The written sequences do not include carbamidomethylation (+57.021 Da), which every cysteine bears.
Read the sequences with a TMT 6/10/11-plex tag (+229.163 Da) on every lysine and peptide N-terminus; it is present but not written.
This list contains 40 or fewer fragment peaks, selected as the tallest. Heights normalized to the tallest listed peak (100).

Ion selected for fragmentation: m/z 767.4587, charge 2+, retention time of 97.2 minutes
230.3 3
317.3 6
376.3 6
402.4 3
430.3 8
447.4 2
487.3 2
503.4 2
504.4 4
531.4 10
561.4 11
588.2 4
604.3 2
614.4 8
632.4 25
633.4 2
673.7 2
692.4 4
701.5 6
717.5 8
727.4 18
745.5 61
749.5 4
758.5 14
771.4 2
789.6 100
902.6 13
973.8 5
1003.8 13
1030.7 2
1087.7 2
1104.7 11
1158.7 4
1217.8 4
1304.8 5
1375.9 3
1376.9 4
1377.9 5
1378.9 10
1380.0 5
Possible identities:
1. SLTTLPMGGAK 99%
Calculated monoisotopic mass: 1532.9002 Da; Mass error: +1.7 ppm; Bond coverage: 10 of 10; Measured neutral mass: 1532.903 Da; Specificity: one end was not made by the enzyme
Annotation:
mz,ion
789.6,y6
745.5,b5
632.4,b4
727.4,b5-H2O
758.5,prec-H2O++
902.6,y7
1003.8,y8
1104.7,y9
561.4,y4
531.4,b3
614.4,b4-H2O
717.5,a5
376.3,y1
317.3,b1
1217.8,y10
692.4,y5
504.4,y3
1158.7,b10
402.4,a2
633.4,b4 iso1
447.4,y2
487.3,y3-NH3
503.4,a3
1030.7,b8

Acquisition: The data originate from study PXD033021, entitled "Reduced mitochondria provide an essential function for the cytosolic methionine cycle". The sample material stems from Paratrimastix pyriformis. Sample details: material: cells; tmt channels: differential centrifugation subcellular fractions (LOPIT). The digest was prepared with trypsin. Spectra were acquired by CID fragmentation; the instrument was Orbitrap Fusion. Fragment tolerance: 0.5 m/z.